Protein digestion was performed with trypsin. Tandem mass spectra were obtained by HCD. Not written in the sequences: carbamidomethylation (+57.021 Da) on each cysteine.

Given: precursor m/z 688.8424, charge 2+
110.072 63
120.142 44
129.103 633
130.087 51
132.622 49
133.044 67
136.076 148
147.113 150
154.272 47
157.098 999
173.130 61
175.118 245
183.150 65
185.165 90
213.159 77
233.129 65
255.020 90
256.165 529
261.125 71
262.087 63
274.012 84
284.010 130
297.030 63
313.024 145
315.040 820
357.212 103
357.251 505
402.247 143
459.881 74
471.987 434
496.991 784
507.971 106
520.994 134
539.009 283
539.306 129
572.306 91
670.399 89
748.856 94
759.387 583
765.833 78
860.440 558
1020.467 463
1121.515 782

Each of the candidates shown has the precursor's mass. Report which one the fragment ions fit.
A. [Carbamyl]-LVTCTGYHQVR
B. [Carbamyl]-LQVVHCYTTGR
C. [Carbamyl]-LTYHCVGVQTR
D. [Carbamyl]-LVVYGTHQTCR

A, peptide [Carbamyl]-LVTCTGYHQVR.

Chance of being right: 99%
Interpreted peaks:
* 110.072 = H immonium
* 129.103 = a1
* 133.044 = C(cam) immonium
* 136.076 = Y immonium
* 157.098 = b1
* 175.118 = y1
* 256.165 = b2
* 262.087 = internal-TC
* 357.212 = b3
* 402.247 = y3
* 539.306 = y4
* 759.387 = y6
* 860.440 = y7
* 1020.467 = y8
* 1121.515 = y9